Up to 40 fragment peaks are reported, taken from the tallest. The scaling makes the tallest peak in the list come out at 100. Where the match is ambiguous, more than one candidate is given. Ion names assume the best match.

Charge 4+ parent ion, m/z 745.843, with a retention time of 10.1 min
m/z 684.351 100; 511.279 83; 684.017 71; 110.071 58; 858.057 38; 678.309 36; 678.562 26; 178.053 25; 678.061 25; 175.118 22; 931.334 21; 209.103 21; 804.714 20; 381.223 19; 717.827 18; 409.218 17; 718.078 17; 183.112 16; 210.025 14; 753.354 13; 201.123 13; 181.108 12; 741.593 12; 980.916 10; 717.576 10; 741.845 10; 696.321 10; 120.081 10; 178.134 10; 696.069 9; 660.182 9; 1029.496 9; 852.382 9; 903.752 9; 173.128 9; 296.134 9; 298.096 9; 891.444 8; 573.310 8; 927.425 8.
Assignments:
175.118,y_1 +R
511.279,y_9++
684.017,y_18+++
804.714,y_21+++ +SC(cam)D
858.057,y_22+++ +C(cam)
678.061,y_23++++ +H
927.425,y_24+++ +A
717.576,y_25++++ +S
201.123,b_2 +LS
409.218,b_4 +AH
931.334,b_8
573.310,y_5-NH3
891.444,y_8-NH3
183.112,b_2-H2O
173.128,a_2
381.223,a_4
741.593,prec-NH3++++
181.108,int. AH-CO
209.103,int. AH
296.134,int. SAH
298.096,int. HC(cam)
110.071,imm(H)
120.081,imm(F)
678.309,y_23++++ iso1
678.562,y_23++++ iso2
684.351,y_18+++ iso1
717.827,y_25++++ iso1
718.078,y_25++++ iso2
741.845,prec-NH3++++ iso1
Best match: LSAHC(cam)SC(cam)DSRDNTLQVDINGFTTGRR (prob. 0.90)
Elemental formula: C119H194N42O44S2; Matched intensity: 85%; Protein match: Transforming growth factor beta-1 proprotein (TGFB1, P01137); Position in protein: 219-244; Order not shown by the fragments: S6-D8, S9-D17, I18-R25

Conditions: Taxonomy: Homo sapiens. Recorded for this sample: material: recombinant latency-associated peptide of TGF-beta1. Digestion enzyme: trypsin. For these spectra the fragmentation method was HCD.